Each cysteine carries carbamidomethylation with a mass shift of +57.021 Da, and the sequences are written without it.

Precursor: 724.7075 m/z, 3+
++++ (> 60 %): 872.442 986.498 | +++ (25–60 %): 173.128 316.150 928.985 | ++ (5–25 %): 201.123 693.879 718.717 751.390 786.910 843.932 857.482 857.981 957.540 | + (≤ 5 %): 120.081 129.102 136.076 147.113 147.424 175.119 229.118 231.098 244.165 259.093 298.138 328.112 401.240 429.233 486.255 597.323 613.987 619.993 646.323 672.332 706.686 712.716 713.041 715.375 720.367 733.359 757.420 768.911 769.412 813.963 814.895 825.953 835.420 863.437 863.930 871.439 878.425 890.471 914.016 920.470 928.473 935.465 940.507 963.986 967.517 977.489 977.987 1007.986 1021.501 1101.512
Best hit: SLDIGNADSLLFTLDEHRR
How sure: 99%
Explained intensity: 65%
Ions assigned: [(120.081, "imm F"), (173.128, "a2"), (175.119, "y1"), (201.123, "b2"), (229.118, "internal-LD"), (298.138, "b3-H2O"), (316.150, "b3"), (401.240, "a4"), (429.233, "b4"), (486.255, "b5"), (597.323, "y4"), (693.879, "y11++"), (751.390, "y12++"), (786.910, "y13++"), (835.420, "y14-NH3++"), (843.932, "y14++"), (863.437, "y15-H2O++"), (863.930, "y15-NH3++"), (872.442, "y15++"), (920.470, "y16-NH3++"), (928.985, "y16++"), (977.489, "y17-H2O++"), (977.987, "y17-NH3++")]

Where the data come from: The sample: run type: standard. Acquired with HCD fragmentation. Source: synthetic peptides.